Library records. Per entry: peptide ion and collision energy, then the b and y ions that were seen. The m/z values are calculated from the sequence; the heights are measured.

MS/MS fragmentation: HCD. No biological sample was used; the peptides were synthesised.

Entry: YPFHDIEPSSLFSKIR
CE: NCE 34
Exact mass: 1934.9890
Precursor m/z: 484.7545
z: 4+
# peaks
175.119, 21 y1 / 252.169, 4 y4++ / 261.123, 3 b2 / 273.129, 3 b4++ / 288.203, 13 y2
325.703, 22 y5++ / 330.642, 9 b5++ / 345.538, 11 y9+++ / 382.245, 9 y6++ / 387.184, 2 b6++
408.192, 2 b3 / 416.298, 16 y3 / 425.761, 13 y7++ / 451.706, 4 b7++ / 469.277, 21 y8++
500.232, 3 b8++ / 503.330, 80 y4 / 510.275, 14 y13+++ / 517.803, 57 y9++ / 545.251, 4 b4
559.298, 6 y14+++ / 591.649, 6 y15+++ / 638.867, 2 y11++ / 650.398, 100 y5 / 660.278, 21 b5
696.380, 7 y12++ / 763.482, 23 y6 / 764.910, 7 y13++ / 773.362, 11 b6 / 850.515, 32 y7
902.404, 8 b7 / 937.547, 33 y8 / 1034.599, 17 y9 / 1163.642, 4 y10 / 1173.521, 2 b10
1276.726, 1 y11 / 1391.753, 1 y12

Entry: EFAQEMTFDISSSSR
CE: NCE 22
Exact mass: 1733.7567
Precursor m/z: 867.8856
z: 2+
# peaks
175.119, 20 y1 / 349.183, 26 y3 / 436.215, 42 y4 / 523.247, 59 y5 / 605.257, 27 b5
636.331, 28 y6 / 751.358, 76 y7 / 837.345, 43 b7 / 898.427, 56 y8 / 999.474, 86 y9
1130.515, 100 y10 / 1259.557, 82 y11 / 1458.653, 24 y13

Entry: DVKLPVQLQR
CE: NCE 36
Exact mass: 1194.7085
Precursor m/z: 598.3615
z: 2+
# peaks
175.119, 4 y1 / 215.103, 2 b2 / 303.178, 1 y2 / 343.198, 3 b3 / 370.724, 5 y6++
416.262, 1 y3 / 427.266, 1 y7++ / 456.282, 14 b4 / 491.314, 2 y8++ / 540.848, 1 y9++
544.320, 4 y4 / 643.389, 3 y5 / 740.441, 100 y6 / 853.525, 23 y7 / 981.620, 5 y8

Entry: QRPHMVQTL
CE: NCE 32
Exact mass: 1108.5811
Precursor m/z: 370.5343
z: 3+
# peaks
132.102, 47 y1 / 233.150, 6 y2 / 260.143, 61 b4++ / 285.167, 15 b2 / 325.663, 68 b5++
375.197, 27 b6++ / 439.227, 8 b7++ / 519.279, 100 b4 / 650.319, 32 b5 / 749.388, 21 b6

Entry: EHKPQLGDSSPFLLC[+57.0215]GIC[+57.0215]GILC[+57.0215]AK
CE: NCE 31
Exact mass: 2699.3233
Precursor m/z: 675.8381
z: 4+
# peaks
147.113, 9 y1 / 218.150, 8 y2 / 267.109, 6 b2 / 378.181, 33 y3 / 392.860, 6 b11+++
395.204, 4 b3 / 411.204, 17 y7++ / 467.746, 5 y8++ / 479.577, 7 b13+++ / 491.265, 40 y4
517.272, 9 b14+++ / 540.259, 16 b10++ / 576.272, 19 y10++ / 588.786, 11 b11++ / 604.349, 7 y5
627.317, 6 b17+++ / 632.814, 6 y11++ / 661.370, 47 y6 / 662.320, 81 b12++ / 718.862, 100 b13++
775.404, 39 b14++ / 821.401, 83 y7 / 855.419, 6 b15++ / 883.930, 30 b16++ / 905.448, 4 b8
934.485, 9 y8 / 940.472, 7 b17++ / 991.506, 40 y9 / 1048.998, 5 b19++ / 1079.512, 4 b10
1151.537, 31 y10 / 1264.621, 6 y11 / 1323.633, 4 b12 / 1436.717, 3 b13

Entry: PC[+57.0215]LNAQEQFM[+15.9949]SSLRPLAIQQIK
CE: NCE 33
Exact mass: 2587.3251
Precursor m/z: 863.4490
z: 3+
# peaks
147.113, 21 y1 / 258.091, 100 b2 / 260.197, 14 y2 / 371.175, 30 b3 / 388.255, 10 y3
485.218, 20 b4 / 516.314, 10 y4 / 556.255, 18 b5 / 629.398, 7 y5 / 677.414, 8 y12++
684.313, 4 b6 / 700.435, 6 y6 / 750.932, 4 y13++ / 813.356, 4 b7 / 824.466, 5 y14++
888.495, 9 y15++ / 910.572, 9 y8 / 953.017, 11 y16++ / 980.474, 10 b17++ / 1017.046, 7 y17++
1037.016, 4 b18++ / 1052.565, 12 y18++ / 1109.586, 16 y19++ / 1166.128, 14 y20++ / 1353.821, 4 y12

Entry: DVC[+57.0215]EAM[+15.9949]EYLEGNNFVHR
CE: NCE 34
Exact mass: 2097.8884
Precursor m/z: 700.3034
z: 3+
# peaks
175.119, 100 y1 / 206.127, 3 y3++ / 215.103, 53 b2 / 279.661, 1 y4++ / 312.178, 67 y2
336.682, 3 y5++ / 375.133, 26 b3 / 393.704, 4 y6++ / 411.246, 41 y3 / 422.215, 10 y7++
486.736, 6 y8++ / 504.176, 5 b4 / 543.278, 10 y9++ / 558.315, 23 y4 / 575.213, 5 b5
624.810, 8 y10++ / 672.358, 22 y5 / 689.331, 9 y11++ / 722.248, 2 b6 / 762.849, 6 y12++
786.401, 12 y6 / 798.367, 13 y13++ / 843.422, 72 y7 / 851.291, 3 b7 / 862.888, 5 y14++
942.904, 8 y15++ / 972.465, 56 y8 / 1085.549, 36 y9 / 1248.612, 13 y10

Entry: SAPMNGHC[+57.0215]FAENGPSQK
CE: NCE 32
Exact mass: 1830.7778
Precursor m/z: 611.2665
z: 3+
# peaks
147.113, 12 y1 / 159.076, 37 b2 / 275.171, 10 y2 / 362.203, 6 y3 / 459.256, 18 y4
516.278, 30 y5 / 537.218, 23 b10++ / 569.253, 5 y10++ / 630.321, 35 y6 / 637.783, 19 y11++
666.294, 7 y12++ / 723.315, 45 y13++ / 759.363, 39 y7 / 788.835, 67 y14++ / 830.400, 49 y8
837.362, 100 y15++ / 977.469, 29 y9 / 1137.499, 27 y10 / 1274.558, 6 y11

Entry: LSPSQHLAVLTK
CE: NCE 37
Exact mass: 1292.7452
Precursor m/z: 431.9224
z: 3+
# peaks
147.113, 69 y1 / 201.123, 50 b2 / 248.160, 100 y2 / 325.666, 1 b6++ / 361.245, 42 y3
391.250, 27 y7++ / 417.727, 1 b8++ / 460.313, 22 y4 / 498.795, 18 y9++ / 531.350, 47 y5
590.838, 2 y11++ / 644.434, 33 y6 / 650.326, 7 b6 / 781.493, 27 y7 / 834.447, 1 b8
909.552, 4 y8 / 933.515, 2 b9 / 996.584, 8 y9

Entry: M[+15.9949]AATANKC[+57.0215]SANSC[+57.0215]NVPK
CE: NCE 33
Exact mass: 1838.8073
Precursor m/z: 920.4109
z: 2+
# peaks
147.113, 15 y1 / 219.080, 32 b2 / 244.166, 100 y2 / 290.117, 19 b3 / 391.165, 11 b4
775.856, 8 y14++ / 1022.439, 10 b10 / 1136.482, 15 y10 / 1264.577, 12 y11 / 1449.657, 12 y13
1550.705, 9 y14

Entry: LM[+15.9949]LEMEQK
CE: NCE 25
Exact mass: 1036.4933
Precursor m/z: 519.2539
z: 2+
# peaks
147.113, 6 y1 / 261.127, 45 b2 / 275.171, 8 y2 / 374.211, 7 b3 / 404.214, 4 y3
462.712, 17 y7++ / 535.254, 12 y4 / 634.294, 2 b5 / 664.297, 23 y5 / 763.336, 3 b6
777.381, 100 y6 / 891.395, 2 b7 / 924.417, 18 y7

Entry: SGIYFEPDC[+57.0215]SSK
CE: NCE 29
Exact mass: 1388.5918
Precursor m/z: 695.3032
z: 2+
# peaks
145.061, 2 b2 / 147.113, 2 y1 / 234.145, 2 y2 / 258.145, 39 b3 / 321.177, 4 y3
347.147, 1 y6++ / 421.208, 7 b4 / 481.208, 16 y4 / 566.734, 2 y9++ / 568.277, 4 b5
596.234, 5 y5 / 693.287, 100 y6 / 697.319, 2 b6 / 822.330, 37 y7 / 969.398, 63 y8
1132.462, 46 y9 / 1245.546, 1 y10